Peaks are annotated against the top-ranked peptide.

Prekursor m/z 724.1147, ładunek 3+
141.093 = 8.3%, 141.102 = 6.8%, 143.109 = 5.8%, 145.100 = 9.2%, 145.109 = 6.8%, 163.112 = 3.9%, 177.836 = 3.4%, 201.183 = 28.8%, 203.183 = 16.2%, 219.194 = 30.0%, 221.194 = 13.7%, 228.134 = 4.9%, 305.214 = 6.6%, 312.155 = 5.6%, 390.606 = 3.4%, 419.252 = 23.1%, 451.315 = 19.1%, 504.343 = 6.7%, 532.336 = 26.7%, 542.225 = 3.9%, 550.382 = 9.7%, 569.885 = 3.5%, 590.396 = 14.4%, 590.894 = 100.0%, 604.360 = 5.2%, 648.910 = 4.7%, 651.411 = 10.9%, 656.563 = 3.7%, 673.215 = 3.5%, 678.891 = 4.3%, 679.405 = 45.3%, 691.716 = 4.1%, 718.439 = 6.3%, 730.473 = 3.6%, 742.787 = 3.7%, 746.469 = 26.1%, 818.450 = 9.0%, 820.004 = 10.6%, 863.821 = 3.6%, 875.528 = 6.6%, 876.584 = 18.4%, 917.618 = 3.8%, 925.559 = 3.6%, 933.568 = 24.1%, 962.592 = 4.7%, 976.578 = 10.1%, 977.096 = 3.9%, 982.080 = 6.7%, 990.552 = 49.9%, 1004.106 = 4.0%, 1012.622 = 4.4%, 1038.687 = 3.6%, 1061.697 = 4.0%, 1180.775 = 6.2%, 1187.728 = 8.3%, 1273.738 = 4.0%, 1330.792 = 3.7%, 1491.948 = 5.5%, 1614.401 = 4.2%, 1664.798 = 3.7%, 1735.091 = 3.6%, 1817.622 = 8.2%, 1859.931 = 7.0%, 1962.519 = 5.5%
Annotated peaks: [(451.315, "y1"), (550.382, "y2"), (1180.775, "y5"), (590.894, "y5^2"), (1491.948, "y8"), (746.469, "y8^2"), (820.004, "y9^2"), (419.252, "b1"), (532.336, "b2"), (679.405, "b3"), (875.528, "b5"), (990.552, "b6"), (504.343, "a2"), (651.411, "a3"), (718.439, "p-NH3^3"), (312.155, "int PVD"), (730.473, "int PTK[+304.2054]V"), (305.214, "cleaved tag")]
Rank 1: [+304.2054]-NLFPVDPTK[+304.2054]VK[+304.2054]
Estimated probability: 99%
Theoretical neutral mass: 2169.3290 Da; Intensity explained: 52%; Cleavages seen: 7 of 10; Observed mass: 2169.322 Da

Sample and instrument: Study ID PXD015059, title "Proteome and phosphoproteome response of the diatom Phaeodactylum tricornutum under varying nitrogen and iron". Sample: Phaeodactylum tricornutum. Conditions of this sample: material: cells; fraction: fraction 1. Instrument of acquisition: LTQ Orbitrap Velos.